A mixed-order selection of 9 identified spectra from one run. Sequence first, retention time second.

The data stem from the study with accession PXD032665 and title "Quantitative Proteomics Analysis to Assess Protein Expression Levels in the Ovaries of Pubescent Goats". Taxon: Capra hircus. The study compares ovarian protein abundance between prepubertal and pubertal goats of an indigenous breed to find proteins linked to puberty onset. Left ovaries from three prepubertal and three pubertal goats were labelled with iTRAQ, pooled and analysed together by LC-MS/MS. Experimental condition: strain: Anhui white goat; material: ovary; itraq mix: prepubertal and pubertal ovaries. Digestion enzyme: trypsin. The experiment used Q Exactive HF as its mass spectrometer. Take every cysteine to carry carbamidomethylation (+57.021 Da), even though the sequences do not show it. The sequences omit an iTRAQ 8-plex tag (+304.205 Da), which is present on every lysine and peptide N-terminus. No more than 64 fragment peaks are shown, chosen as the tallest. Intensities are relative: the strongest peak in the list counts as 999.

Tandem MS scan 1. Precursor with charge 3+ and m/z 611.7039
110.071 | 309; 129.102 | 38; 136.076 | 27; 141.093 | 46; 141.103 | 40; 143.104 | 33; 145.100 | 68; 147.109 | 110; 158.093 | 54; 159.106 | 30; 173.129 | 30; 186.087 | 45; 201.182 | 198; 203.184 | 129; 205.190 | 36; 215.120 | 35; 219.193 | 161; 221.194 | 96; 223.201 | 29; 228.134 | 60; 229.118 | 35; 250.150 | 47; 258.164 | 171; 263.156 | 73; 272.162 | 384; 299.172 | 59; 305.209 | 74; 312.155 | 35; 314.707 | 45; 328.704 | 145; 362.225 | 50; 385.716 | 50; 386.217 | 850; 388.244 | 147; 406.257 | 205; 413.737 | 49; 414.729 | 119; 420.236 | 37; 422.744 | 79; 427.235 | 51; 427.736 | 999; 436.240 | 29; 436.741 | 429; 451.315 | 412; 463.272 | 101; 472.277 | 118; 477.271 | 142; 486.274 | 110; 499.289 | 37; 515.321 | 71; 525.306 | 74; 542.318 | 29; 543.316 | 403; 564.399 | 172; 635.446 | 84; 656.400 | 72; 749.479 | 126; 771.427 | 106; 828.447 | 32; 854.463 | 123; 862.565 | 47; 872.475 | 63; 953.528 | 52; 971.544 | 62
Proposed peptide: THIDTVINALK, confident
Annotation:
b5-H2O++: 427.736
b4++: 386.217
b5++: 436.741
y1: 451.315
b2: 543.316
b2++: 272.162
Imm-H: 110.071
b1: 406.257
y2: 564.399
b3++: 328.704
b6-H2O++: 477.271
y4: 749.479
b5-H2O: 854.463
b6++: 486.274
b4: 771.427
whole tag: 305.209
b2-H2O: 525.306
b2-H2O++: 263.156
b3: 656.400
a2: 515.321
b5: 872.475
b6: 971.544
internal IN: 228.134
internal INA: 299.172
internal NA-CO: 158.093
b6-H2O: 953.528
y5: 862.565
internal NA: 186.087
internal ID: 229.118
Elution time: 42.1 minutes

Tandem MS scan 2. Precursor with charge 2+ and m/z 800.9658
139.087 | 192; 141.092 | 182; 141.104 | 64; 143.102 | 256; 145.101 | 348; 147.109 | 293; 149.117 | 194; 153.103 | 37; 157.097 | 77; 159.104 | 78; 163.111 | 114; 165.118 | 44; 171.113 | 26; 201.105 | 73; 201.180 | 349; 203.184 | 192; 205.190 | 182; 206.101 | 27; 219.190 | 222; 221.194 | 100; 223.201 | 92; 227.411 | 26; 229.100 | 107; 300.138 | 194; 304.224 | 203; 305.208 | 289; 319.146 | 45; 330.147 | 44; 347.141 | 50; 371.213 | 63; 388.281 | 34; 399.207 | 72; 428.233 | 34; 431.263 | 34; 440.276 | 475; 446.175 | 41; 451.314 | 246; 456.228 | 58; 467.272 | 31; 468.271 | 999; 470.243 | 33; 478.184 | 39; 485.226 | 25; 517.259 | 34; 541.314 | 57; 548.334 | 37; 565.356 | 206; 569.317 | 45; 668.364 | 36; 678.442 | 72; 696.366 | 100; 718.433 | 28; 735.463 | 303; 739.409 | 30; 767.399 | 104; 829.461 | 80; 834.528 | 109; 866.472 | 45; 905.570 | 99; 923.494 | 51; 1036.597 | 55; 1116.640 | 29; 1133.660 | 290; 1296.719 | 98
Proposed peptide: YPMAVGLNK, confident
Annotation:
b1: 468.271
a1: 440.276
y4: 735.463
y8: 1133.660
y1: 451.314
y2: 565.356
internal PMA: 300.138
y5: 834.528
internal PM: 229.100
b4: 767.399
b3: 696.366
y6: 905.570
internal VG: 157.097
internal PM-CO: 201.105
internal PMAV: 399.207
y3: 678.442
internal PMAVG: 456.228
b6: 923.494
b5: 866.472
y2-NH3: 548.334
a3: 668.364
a4: 739.409
y8-NH3: 1116.640
y4-NH3: 718.433
internal AV: 171.113
Elution time: 40.4 minutes

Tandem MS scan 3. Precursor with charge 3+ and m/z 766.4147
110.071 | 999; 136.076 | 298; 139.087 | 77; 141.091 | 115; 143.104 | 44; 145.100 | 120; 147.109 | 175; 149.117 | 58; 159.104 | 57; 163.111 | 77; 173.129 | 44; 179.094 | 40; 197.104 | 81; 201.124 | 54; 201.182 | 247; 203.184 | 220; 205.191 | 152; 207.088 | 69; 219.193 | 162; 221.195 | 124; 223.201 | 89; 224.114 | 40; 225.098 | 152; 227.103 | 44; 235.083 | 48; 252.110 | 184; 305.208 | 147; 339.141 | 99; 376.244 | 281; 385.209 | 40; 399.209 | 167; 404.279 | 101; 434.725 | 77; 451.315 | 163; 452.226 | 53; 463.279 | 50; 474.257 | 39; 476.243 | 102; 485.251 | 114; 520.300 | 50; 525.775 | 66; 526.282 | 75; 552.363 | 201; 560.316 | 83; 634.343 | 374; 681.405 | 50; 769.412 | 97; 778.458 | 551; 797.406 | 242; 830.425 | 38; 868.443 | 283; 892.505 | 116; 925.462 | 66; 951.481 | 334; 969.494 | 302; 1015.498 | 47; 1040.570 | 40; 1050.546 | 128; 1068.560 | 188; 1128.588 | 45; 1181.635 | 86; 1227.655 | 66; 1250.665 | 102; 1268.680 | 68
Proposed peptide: ASGNYATVISHNPETK, confident
Annotation:
Imm-H: 110.071
y4: 778.458
b4: 634.343
b7-H2O: 951.481
b7: 969.494
Imm-Y: 136.076
b6: 868.443
b1: 376.244
b5: 797.406
y2: 552.363
b8: 1068.560
internal HN: 252.110
y1: 451.315
internal SH: 225.098
b8-H2O: 1050.546
y5: 892.505
b10-H2O: 1250.665
internal SHN: 339.141
a5: 769.412
b9: 1181.635
internal SH-CO: 197.104
internal SH-H2O: 207.088
b10: 1268.680
internal TV: 201.124
internal ISHN: 452.226
b2: 463.279
y3: 681.405
b3: 520.300
internal PE: 227.103
internal TV-CO: 173.129
internal HN-CO: 224.114
a8: 1040.570
Elution time: 31.7 minutes

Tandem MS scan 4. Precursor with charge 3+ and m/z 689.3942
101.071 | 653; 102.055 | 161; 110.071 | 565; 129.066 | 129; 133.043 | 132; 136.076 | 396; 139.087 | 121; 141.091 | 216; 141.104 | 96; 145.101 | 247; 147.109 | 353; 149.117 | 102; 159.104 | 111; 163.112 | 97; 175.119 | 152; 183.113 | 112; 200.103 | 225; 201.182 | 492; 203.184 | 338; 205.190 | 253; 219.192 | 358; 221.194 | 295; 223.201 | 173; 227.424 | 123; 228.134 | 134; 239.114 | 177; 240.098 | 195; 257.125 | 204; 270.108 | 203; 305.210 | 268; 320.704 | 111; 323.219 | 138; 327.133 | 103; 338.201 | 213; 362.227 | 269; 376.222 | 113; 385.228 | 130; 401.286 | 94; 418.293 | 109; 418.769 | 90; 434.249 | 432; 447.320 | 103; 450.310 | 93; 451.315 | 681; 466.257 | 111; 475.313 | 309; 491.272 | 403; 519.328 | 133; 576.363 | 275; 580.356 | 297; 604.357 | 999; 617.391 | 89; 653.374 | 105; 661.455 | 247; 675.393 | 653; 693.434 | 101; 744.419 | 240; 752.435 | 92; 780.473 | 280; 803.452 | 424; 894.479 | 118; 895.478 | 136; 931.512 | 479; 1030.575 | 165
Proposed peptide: EGLAQQVQQSLEK, confident
Annotation:
b3: 604.357
y1: 451.315
Imm-Q: 101.071
b4: 675.393
b6: 931.512
b1: 434.249
b5: 803.452
b2: 491.272
y2: 580.356
y4: 780.473
a3: 576.363
whole tag: 305.210
b7: 1030.575
Imm-E: 102.055
y3: 693.434
Elution time: 45.0 minutes

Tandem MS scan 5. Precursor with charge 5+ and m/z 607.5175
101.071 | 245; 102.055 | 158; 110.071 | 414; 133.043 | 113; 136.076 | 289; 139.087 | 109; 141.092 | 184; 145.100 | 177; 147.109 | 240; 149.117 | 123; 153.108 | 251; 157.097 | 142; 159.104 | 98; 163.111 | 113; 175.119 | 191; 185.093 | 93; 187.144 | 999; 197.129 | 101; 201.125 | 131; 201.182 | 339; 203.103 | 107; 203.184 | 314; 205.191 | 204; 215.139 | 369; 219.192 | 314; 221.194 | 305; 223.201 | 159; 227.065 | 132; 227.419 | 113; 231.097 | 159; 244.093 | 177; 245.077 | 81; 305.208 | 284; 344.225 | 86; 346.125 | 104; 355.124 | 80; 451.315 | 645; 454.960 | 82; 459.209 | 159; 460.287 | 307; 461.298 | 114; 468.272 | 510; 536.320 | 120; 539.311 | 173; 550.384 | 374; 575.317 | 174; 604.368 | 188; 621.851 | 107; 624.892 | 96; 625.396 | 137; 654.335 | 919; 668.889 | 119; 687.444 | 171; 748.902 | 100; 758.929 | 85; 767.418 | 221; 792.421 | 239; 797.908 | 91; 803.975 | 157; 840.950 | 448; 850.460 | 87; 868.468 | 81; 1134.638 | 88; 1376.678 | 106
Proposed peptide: YADLTEDQLPSCESLKDTIAR, confident
Annotation:
b3: 654.335
b1: 468.272
y12++: 840.950
y4: 460.287
Imm-Y: 136.076
Imm-Q: 101.071
y11++: 792.421
b4: 767.418
y1: 175.119
y8++: 604.368
y5: 575.317
b2: 539.311
internal DLTE: 459.209
Imm-E: 102.055
y9++: 668.889
Imm-C(cam): 133.043
internal TED: 346.125
y10++: 748.902
b5-H2O: 850.460
b5: 868.468
Elution time: 46.7 minutes

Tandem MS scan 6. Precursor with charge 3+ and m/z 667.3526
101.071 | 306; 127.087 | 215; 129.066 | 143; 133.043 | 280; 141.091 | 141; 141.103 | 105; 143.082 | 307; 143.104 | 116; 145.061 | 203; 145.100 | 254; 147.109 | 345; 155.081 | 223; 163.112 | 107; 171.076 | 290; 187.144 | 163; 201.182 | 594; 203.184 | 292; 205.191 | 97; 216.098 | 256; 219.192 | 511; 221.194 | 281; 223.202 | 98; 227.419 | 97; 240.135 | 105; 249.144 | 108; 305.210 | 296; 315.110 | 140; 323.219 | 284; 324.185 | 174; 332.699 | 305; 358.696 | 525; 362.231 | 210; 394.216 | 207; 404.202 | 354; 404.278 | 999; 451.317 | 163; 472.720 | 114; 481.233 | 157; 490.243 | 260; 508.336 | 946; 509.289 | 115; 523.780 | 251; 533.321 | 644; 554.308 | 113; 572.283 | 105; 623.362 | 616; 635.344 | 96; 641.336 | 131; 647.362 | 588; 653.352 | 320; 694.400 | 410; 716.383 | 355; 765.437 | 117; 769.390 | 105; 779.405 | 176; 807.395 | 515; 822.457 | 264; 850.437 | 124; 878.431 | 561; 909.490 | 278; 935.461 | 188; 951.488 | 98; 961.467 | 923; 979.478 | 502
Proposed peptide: VENCATLSGAANGK, probable
Annotation:
b1: 404.278
y2: 508.336
b6-H2O: 961.467
b2: 533.321
b3: 647.362
b5: 878.431
b4: 807.395
b6: 979.478
whole tag: 305.210
Imm-C(cam): 133.043
internal SGA: 216.098
y1: 451.317
a5: 850.437
a6: 951.488
Elution time: 32.0 minutes

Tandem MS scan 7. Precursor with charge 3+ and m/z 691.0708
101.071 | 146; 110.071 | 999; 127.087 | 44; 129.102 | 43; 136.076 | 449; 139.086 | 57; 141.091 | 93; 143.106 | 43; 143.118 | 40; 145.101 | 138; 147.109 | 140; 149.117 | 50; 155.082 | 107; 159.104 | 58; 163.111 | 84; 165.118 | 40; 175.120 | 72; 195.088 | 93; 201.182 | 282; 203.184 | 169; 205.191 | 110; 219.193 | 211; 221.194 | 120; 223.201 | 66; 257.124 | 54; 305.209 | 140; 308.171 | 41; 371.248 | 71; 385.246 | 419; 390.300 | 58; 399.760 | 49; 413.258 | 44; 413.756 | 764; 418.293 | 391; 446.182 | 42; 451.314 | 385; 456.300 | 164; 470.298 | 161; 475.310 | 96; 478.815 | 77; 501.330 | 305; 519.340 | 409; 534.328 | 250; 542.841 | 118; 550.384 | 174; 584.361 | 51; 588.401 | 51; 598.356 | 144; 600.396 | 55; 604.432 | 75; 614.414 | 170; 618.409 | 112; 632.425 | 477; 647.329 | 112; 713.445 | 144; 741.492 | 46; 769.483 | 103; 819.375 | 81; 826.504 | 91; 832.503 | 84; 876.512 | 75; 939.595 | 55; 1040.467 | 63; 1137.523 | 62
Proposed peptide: LTLHGLQQYYVK, confident
Annotation:
Imm-H: 110.071
b5++: 413.756
b3: 632.425
Imm-Y: 136.076
b4++: 385.246
b2: 519.340
b1: 418.293
y1: 451.314
b2-H2O: 501.330
b7++: 534.328
y2: 550.384
b3-H2O: 614.414
b6++: 470.298
Imm-Q: 101.071
y3: 713.445
b8++: 598.356
whole tag: 305.209
b4: 769.483
internal HG: 195.088
b5: 826.504
a3: 604.432
y4: 876.512
a1: 390.300
b6: 939.595
internal QQ: 257.124
a4: 741.492
internal LHG: 308.171
Elution time: 43.5 minutes

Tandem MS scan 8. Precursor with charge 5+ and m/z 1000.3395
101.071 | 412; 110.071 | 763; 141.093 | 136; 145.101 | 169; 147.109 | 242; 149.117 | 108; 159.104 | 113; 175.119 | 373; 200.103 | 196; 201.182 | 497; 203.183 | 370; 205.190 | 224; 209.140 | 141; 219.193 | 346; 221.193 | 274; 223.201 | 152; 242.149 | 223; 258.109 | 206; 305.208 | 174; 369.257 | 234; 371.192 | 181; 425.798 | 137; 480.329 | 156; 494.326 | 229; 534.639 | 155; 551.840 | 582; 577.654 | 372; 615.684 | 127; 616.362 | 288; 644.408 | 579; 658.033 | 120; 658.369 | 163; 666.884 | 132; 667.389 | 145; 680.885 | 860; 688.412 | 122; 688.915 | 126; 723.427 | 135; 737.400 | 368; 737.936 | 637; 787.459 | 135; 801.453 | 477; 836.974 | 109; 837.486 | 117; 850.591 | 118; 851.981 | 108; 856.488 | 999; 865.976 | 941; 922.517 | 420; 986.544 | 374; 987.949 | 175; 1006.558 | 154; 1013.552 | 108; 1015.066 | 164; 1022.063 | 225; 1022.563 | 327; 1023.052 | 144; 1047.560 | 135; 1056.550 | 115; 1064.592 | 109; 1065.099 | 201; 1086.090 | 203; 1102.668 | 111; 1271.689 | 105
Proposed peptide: KLHDEEIQELQAQIQEQHVQIDM[Oxidation]DVSKPDLTAALR, confident
Annotation:
y8: 856.488
b9++: 865.976
b6++: 680.885
Imm-H: 110.071
y11++: 737.936
b4++: 551.840
y6: 644.408
b8++: 801.453
b10++: 922.517
Imm-Q: 101.071
b11++: 986.544
y1: 175.119
b9+++: 577.654
b12++ isotope: 1022.563
b5++: 616.362
b1++: 369.257
b3++: 494.326
b12++: 1022.063
internal IQ: 242.149
internal QE: 258.109
b13++: 1086.090
internal QA: 200.103
internal EIQ: 371.192
whole tag: 305.208
b11+++ isotope: 658.369
b8+++: 534.639
b2++: 425.798
y10++ isotope: 688.915
y10++: 688.412
b11+++: 658.033
b2: 850.591
b4: 1102.668
b12-NH3++: 1013.552
Elution time: 48.9 minutes

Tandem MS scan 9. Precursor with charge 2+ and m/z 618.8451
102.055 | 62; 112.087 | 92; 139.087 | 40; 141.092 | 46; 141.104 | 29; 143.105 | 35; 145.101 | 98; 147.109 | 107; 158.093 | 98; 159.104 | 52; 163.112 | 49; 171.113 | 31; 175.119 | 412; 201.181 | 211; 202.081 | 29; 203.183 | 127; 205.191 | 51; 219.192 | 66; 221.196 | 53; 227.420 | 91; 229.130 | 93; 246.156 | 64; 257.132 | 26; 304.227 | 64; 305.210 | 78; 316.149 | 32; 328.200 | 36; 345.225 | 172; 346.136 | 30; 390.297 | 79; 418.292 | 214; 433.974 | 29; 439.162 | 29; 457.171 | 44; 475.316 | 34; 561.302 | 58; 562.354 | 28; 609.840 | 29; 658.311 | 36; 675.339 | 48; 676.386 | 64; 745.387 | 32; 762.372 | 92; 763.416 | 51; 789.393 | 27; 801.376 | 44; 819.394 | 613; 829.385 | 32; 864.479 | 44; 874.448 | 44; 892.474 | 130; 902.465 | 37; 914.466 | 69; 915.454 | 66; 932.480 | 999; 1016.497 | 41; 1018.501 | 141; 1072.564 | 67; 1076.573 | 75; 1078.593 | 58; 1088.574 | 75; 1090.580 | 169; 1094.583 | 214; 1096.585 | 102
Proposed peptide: LGSNSEVAR, confident
Annotation:
y8: 819.394
y1: 175.119
b1: 418.292
y3: 345.225
b6: 892.474
y1-NH3: 158.093
y2-NH3: 229.130
y7: 762.372
Imm-R-NH3: 112.087
a1: 390.297
whole tag: 305.210
b4: 676.386
y2: 246.156
Imm-E: 102.055
y5: 561.302
b5: 763.416
y6: 675.339
y8-H2O: 801.376
b6-H2O: 874.448
y6-NH3: 658.311
y3-NH3: 328.200
b2: 475.316
internal SEV: 316.149
internal GSNS: 346.136
precursor-H2O++: 609.840
b3: 562.354
Elution time: 24.6 minutes